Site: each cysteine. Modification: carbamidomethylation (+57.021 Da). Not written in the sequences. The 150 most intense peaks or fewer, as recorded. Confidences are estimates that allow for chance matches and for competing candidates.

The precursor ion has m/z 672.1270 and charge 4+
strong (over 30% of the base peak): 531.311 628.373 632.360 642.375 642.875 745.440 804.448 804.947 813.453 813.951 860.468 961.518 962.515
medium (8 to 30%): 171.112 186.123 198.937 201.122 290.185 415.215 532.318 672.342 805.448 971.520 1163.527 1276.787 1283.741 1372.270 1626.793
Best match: GKLDGYALRVPIPTGSVTDLTAELAK (confidence 0.90)
Mods: none
Chemical formula: C120H201N31O38
Theoretical neutral mass: 2684.4749 Da
Share of listed intensity explained: 81%
Cleavages seen: 8 of 25
From protein: Glyceraldehyde-3-phosphate dehydrogenase (gapA, A0QWW2)
Ions assigned:
961.518 y9
642.375 b12++
804.947 b16-H2O++ isotope
813.453 b16++
804.448 b16-H2O++
642.875 b12++ isotope
962.515 y9 isotope
813.951 b16++ isotope
860.468 y8
632.360 y6
745.440 y7
531.311 y5
1283.741 b12
805.448 b16-H2O++ 2nd isotope
201.122 y2-NH3
186.123 b2
415.215 internal LTAE
532.318 y5 isotope

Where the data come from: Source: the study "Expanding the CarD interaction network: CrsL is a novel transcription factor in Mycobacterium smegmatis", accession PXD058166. The biological source of the sample is Mycolicibacterium smegmatis. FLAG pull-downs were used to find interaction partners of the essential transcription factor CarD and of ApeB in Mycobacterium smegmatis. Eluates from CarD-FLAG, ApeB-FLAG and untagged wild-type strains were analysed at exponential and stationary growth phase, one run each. Recorded for this sample: material: cells; genotype: wild type (untagged); time: stationary phase (24 h); medium: Middlebrook 7H9 with 0.2% glycerol and 0.05% Tween 80; extract: anti-FLAG immunoprecipitation eluate. The sample was digested using trypsin. The spectra come from Orbitrap Fusion Lumos, and fragmentation was by HCD.